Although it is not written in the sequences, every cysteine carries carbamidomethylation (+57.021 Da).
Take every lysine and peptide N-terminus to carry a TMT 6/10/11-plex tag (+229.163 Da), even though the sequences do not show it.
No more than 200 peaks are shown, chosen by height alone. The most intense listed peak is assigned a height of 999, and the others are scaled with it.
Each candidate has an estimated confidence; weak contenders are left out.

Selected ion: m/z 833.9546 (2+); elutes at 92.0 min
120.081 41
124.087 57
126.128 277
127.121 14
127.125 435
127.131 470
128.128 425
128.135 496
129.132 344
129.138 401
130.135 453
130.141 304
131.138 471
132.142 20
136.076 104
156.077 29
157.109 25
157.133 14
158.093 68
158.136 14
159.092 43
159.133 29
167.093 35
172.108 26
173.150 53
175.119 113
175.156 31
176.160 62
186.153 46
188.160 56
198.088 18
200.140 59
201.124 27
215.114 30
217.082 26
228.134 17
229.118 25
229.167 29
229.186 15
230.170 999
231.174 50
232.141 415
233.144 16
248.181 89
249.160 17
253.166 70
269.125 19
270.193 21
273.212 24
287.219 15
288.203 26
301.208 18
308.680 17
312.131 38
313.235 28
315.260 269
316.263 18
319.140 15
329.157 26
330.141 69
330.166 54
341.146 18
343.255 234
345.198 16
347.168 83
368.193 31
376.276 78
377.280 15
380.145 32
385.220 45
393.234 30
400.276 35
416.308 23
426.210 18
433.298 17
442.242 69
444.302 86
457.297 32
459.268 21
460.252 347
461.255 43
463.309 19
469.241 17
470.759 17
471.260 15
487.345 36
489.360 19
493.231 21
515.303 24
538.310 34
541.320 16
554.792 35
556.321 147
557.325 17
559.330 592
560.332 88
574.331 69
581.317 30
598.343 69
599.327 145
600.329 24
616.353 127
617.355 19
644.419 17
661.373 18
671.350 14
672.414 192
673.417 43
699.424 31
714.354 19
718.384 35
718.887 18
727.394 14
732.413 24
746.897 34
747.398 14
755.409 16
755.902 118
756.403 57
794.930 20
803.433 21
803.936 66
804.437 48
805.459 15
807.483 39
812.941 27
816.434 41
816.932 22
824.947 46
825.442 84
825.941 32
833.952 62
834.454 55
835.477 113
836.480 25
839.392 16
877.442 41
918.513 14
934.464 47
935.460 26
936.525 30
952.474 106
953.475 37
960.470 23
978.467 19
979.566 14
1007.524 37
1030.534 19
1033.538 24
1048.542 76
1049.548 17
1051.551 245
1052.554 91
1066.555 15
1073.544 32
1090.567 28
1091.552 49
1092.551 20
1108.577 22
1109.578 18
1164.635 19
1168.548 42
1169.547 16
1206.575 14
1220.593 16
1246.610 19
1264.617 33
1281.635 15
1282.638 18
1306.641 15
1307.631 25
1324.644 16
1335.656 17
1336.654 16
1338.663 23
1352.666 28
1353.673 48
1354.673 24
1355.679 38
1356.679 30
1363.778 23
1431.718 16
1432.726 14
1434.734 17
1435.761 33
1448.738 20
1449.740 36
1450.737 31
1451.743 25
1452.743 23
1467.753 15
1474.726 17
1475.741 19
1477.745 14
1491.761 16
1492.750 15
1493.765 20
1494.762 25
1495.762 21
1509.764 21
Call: ITDLYTDLRDGR [almost certain, 99%]
PTMs: only the fixed ones | Calculated mass: 1665.8889 Da | Explained intensity: 69% | Bonds covered: 10 of 11 | Protein match: Spectrin beta chain, non-erythrocytic 1 (Sptbn1, Q62261) | Species: Mus musculus | Measured neutral mass: 1665.895 Da
Labelled peaks: 126.128 [tag reporter], 127.121 [tag reporter], 127.125 [tag reporter], 127.131 [tag reporter], 128.128 [tag reporter], 128.135 [tag reporter], 129.132 [tag reporter], 129.138 [tag reporter], 130.135 [tag reporter], 130.141 [tag reporter], 131.138 [tag reporter], 132.142 [tag reporter isotope], 136.076 [immonium Y], 157.109 [y1-H2O], 158.093 [y1-NH3], 175.119 [y1], 201.124 [internal-DL-CO], 215.114 [y2-NH3], 217.082 [internal-TD], 229.118 [internal-DL], 230.170 [intact tag], 231.174 [intact tag isotope], 232.141 [y2], 233.144 [y2 isotope], 270.193 [internal-LR], 315.260 [a1], 316.263 [a1 isotope], 329.157 [y3-H2O], 330.141 [y3-NH3], 330.166 [internal-TDL], 343.255 [b1], 347.168 [y3], 380.145 [internal-YTD], 385.220 [internal-DLR], 416.308 [a2], 442.242 [internal-LRDG], 444.302 [b2], 493.231 [internal-TDLY], 541.320 [b3-H2O], 554.792 [y9^2], 559.330 [b3], 560.332 [b3 isotope], 598.343 [y5-H2O], 599.327 [y5-NH3], 600.329 [y5-NH3 isotope], 616.353 [y5], 617.355 [y5 isotope], 644.419 [a4], 672.414 [b4], 673.417 [b4 isotope], 714.354 [y6-NH3], 718.384 [b10^2], 718.887 [b10^2 isotope], 746.897 [b11^2], 747.398 [b11^2 isotope], 824.947 [prec-H2O^2], 825.442 [prec-NH3^2], 825.941 [prec-NH3^2 isotope], 833.952 [prec^2], 834.454 [prec^2 isotope], 918.513 [b6-H2O], 936.525 [b6], 978.467 [y8-NH3], 1033.538 [b7-H2O], 1051.551 [b7], 1052.554 [b7 isotope], 1090.567 [y9-H2O], 1091.552 [y9-NH3], 1092.551 [y9-NH3 isotope], 1108.577 [y9], 1109.578 [y9 isotope], 1164.635 [b8], 1206.575 [y10-NH3], 1306.641 [y11-H2O], 1307.631 [y11-NH3], 1324.644 [y11], 1435.761 [b10]

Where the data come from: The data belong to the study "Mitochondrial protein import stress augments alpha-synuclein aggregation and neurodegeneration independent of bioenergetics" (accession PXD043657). Organism: Mus musculus. Experimental condition: material: spinal cord, Triton X-100 insoluble fraction; extract: 0.5% Triton X-100 insoluble fraction. Protein cleavage by trypsin. Acquisition was done on Orbitrap Fusion Lumos.